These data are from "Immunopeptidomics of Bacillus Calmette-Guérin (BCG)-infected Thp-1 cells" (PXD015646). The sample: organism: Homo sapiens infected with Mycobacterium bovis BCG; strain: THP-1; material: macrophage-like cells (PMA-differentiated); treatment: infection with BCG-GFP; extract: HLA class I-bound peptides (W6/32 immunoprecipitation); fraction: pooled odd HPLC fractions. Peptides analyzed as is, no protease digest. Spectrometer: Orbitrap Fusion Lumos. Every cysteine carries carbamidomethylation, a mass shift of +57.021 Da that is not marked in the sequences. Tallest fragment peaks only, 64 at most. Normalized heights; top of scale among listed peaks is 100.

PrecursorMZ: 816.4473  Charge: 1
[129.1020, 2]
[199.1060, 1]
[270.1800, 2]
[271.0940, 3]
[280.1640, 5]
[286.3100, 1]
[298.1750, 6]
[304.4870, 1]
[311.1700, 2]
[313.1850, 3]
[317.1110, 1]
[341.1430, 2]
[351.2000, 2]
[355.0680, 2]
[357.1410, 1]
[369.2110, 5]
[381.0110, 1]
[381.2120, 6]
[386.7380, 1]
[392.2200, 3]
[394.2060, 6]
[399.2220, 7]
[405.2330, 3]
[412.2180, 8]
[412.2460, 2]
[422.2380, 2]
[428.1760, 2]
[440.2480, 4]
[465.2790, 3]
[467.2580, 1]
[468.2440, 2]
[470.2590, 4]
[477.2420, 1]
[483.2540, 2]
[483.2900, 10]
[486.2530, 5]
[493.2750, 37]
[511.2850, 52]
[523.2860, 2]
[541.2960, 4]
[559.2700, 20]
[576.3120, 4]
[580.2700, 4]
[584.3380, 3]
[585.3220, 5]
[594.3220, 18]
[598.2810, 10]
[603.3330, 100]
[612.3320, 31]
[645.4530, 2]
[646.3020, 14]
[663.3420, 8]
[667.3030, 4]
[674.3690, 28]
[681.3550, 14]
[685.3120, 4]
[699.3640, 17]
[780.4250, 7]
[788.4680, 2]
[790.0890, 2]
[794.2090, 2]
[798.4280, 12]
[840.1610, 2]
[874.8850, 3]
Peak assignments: int PT = 199.1060, int PTV-H2O = 280.1640, int PTV = 298.1750, b4 = 311.1700, int APTV = 369.2110, b5-H2O = 394.2060, int PTVT = 399.2220, y4 = 405.2330, b5 = 412.2180, a6 = 483.2900, int PTVTS = 486.2530, b6-H2O = 493.2750, b6 = 511.2850, a7 = 584.3380, y6-H2O = 585.3220, b7-H2O = 594.3220, y6 = 603.3330, b7 = 612.3320, y7 = 674.3690, b8-H2O = 681.3550, b8 = 699.3640, prec-H2O = 798.4280
Plausible peptides:
- AAAPTVTSV, 98%
Mods: none | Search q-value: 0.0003 | Source protein: Disrupted in schizophrenia 1 protein (DISC1, Q9NRI5) | Residues: 103-111 | Order not shown by the fragments: none